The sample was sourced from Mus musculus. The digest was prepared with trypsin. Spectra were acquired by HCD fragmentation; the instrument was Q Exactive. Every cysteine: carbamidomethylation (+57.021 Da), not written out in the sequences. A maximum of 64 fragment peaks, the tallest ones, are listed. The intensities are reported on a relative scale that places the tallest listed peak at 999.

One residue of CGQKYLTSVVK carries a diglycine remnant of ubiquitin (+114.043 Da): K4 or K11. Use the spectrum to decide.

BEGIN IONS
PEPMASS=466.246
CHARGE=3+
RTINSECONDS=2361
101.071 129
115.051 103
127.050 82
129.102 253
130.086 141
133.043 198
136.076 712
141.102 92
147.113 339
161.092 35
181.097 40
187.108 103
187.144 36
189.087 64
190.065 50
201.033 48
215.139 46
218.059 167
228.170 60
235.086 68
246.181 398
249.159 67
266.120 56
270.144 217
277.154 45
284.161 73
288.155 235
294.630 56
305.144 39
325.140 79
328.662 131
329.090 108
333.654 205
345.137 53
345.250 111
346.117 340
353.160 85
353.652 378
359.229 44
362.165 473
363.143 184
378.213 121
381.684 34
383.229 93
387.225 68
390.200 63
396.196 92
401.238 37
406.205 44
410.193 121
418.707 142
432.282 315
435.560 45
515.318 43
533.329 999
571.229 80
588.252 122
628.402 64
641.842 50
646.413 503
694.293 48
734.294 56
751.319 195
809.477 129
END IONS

The site is K4: CGQK[GG]YLTSVVK. What is seen for y2 at 246.181, y5 at 533.329 and y6 at 646.413 fits K4 and does not fit K11.

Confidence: 99%
Assignments: y1 (147.113); y2 (246.181); y3 (345.250); y4 (432.282); y5 (533.329); y6 (646.413); y7 (809.477); b2 (218.059); b3 (346.117); b4 (588.252); b4 2+ (294.630); b5 (751.319); y1-H2O (129.102); y1-NH3 (130.086); y2-H2O (228.170); y5-H2O (515.318); y6-H2O (628.402); b3-NH3 (329.090); b4-NH3 (571.229); b5-NH3 (734.294); a1 (133.043); a2 (190.065); int. TS-CO (161.092); int. SV (187.108); int. LT-CO (187.144); int. TS (189.087); int. LT (215.139); int. YL-CO (249.159); int. TSV-H2O (270.144); int. YL (277.154); int. TSV (288.155); int. K[GG]Y-CO (378.213); int. TSVV (387.225); int. LTSV (401.238); int. K[GG]Y (406.205); immonium Q (101.071); immonium Y (136.076)